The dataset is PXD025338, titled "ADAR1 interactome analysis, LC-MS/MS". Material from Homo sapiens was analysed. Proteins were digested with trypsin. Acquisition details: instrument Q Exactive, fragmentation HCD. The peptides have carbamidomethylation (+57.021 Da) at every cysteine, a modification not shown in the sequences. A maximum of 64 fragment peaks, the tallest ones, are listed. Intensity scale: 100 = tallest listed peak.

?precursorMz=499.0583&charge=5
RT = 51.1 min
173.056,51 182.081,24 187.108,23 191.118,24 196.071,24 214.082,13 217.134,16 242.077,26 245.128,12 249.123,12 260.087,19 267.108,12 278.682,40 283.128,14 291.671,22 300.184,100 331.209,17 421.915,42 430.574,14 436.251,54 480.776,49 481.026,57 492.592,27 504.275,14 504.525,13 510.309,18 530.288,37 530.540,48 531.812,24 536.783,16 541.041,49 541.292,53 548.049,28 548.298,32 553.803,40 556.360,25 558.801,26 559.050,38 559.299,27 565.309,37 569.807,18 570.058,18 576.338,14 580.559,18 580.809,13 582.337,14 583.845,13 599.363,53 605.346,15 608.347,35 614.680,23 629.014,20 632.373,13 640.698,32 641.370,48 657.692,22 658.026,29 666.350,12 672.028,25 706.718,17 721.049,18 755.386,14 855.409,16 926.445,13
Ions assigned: -
Rank 1: unidentified
Precursor neutral mass: 2490.255 Da